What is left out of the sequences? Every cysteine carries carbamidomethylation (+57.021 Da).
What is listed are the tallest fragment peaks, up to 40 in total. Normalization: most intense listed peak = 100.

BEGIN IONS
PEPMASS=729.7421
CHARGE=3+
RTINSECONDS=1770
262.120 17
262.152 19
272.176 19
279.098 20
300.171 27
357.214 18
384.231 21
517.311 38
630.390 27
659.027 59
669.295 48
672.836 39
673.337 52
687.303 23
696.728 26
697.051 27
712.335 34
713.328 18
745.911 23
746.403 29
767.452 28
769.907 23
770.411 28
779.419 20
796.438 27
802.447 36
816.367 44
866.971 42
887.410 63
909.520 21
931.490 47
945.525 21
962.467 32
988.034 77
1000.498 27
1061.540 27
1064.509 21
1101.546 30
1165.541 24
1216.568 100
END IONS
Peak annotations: 517.311 -> y5, 630.390 -> y6 +I, 767.452 -> y7 +H, 384.231 -> y7(2+), 745.911 -> y13(2+), 802.447 -> y14(2+) +L, 866.971 -> y15(2+) +E, 931.490 -> y16(2+) +E, 988.034 -> y17(2+) +L, 659.027 -> y17(3+), 779.419 -> b13(2+), 909.520 -> b8-NH3, 770.411 -> b13-H2O(2+)
Possible sequences:
* VLLEELTKEHEVHIVVSGR: 90%
Modified residues: none
Monoisotopic mass: 2186.2059 Da
Backbone bonds with an ion: 8 of 18
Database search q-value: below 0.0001
Neutral mass: 2186.204 Da
Further peaks fit a co-eluting peptide: IKDTLAFMFESR, charge 2, m/z 729.38; its peaks: 262.152 -> y2, 357.214 -> b3, 816.367 -> y6, 887.410 -> y7, 1000.498 -> y8, 1101.546 -> y9, 1216.568 -> y10

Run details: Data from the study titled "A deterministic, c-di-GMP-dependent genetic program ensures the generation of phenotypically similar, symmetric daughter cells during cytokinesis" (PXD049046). Taxonomy: Myxococcus xanthus. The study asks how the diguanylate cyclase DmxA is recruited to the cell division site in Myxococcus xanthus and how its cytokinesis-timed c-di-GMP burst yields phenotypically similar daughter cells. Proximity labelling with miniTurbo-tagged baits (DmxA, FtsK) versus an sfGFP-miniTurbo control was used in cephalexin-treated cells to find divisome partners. Recorded for this sample: material: cells; treatment: biotin 100 µM and cephalexin 35 µg/ml; time: 4 h; medium: 1% CTT liquid medium; extract: streptavidin enrichment of biotinylated proteins, on-bead tryptic digest. The protein sample was treated with trypsin for digestion. The measurements used Orbitrap Exploris 480 as the mass spectrometer and HCD for fragmentation.